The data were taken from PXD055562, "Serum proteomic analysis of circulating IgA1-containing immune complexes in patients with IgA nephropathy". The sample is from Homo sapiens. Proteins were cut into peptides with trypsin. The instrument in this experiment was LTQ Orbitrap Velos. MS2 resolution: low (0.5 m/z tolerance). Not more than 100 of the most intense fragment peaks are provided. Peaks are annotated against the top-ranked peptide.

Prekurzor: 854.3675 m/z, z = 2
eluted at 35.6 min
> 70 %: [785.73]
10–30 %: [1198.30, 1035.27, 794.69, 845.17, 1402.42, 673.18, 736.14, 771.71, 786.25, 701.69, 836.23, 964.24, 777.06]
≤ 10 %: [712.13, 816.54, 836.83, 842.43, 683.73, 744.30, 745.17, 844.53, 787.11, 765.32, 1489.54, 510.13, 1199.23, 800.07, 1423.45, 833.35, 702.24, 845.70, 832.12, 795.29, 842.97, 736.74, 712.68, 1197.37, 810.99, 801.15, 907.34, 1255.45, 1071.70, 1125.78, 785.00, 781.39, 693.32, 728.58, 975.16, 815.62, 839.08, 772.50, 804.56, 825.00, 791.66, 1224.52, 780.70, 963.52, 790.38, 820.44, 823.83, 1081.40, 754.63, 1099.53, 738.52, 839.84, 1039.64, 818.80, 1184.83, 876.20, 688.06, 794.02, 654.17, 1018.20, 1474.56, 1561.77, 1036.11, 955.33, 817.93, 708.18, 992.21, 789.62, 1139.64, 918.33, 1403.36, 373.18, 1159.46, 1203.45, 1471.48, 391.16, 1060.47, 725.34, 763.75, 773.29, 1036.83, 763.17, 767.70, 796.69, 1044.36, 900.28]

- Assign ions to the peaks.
  510.13 is y5; 673.18 is y6 +Y; 744.30 is y7 +A; 907.34 is y8 +Y; 654.17 is b6; 964.24 is b8 +FY; 1035.27 is b9 +A; 1198.30 is b10 +Y; 1255.45 is b11 +G; 1402.42 is b12 +F; 701.69 is b12^2; 1489.54 is b13 +S; 794.69 is b14^2 +V; 1018.20 is b9-17; 1471.48 is b13-18; 736.14 is b13-18^2; 785.73 is b14-18^2; 845.17 is prec-18^2; 1036.11 is b9 iso1; 1199.23 is b10 iso1; 1403.36 is b12 iso1

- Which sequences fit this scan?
  HSGEENFYAYGFSVT (prob. 99%)

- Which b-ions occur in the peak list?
  b6, b8, b9, b10, b11, b12, b13 and b14.

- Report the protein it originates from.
  C4b-binding protein alpha chain (C4BPA, P04003), residues 186 to 200.

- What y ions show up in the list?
  y5, y6, y7 and y8.

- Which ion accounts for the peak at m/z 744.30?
  m/z 744.30 corresponds to y7, i.e. the last 7 residues (AYGFSVT), charge 1+.